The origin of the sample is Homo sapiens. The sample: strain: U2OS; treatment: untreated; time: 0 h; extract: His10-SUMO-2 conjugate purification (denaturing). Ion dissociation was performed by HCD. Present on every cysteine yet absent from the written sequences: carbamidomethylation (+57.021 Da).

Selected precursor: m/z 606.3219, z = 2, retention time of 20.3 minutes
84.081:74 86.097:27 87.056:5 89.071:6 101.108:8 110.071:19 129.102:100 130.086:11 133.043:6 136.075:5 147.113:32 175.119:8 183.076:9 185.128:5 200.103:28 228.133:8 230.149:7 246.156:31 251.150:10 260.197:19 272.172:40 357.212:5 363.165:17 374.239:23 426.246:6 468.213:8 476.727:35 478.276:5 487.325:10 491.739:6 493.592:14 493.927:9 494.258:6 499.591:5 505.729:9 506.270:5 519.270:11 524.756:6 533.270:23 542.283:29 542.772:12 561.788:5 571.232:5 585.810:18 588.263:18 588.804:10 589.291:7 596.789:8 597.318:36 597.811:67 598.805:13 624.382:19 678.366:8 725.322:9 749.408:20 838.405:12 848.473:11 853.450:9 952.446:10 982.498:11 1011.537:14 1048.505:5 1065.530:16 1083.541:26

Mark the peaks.
84.081 is K-NH3 immonium; 86.097 is L/I immonium; 87.056 is N immonium; 101.108 is a1; 110.071 is H immonium; 129.102 is y1-H2O; 130.086 is y1-NH3; 147.113 is y1; 228.133 is internal IN; 230.149 is b2; 251.150 is internal HI; 260.197 is y2; 357.212 is y3-NH3; 363.165 is b6^2+; 374.239 is y3; 468.213 is b8-NH3^2+; 476.727 is b8^2+; 478.276 is internal HINL; 487.325 is y4; 524.756 is b9-NH3^2+; 533.270 is b9^2+; 571.232 is b5-NH3; 588.263 is b5; 597.318 is p-H2O^2+; 597.811 is p-NH3^2+; 624.382 is y5; 725.322 is b6; 838.405 is b7; 853.450 is y7; 952.446 is b8; 982.498 is y8; 1048.505 is b9-NH3; 1065.530 is b9; 1083.541 is y9

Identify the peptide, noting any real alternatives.
KTENDHINLK
Posterior probability: 99%

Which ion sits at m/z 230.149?
It is b2 at m/z 230.149: the first 2 residues (KT), charge 1+.

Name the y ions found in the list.
y1, y2, y3, y4, y5, y7, y8 and y9.

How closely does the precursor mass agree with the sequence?
Calculation gives m/z 606.3226, hence an error of -1.1 ppm.

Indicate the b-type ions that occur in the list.
b2, b5, b6, b7, b8 and b9.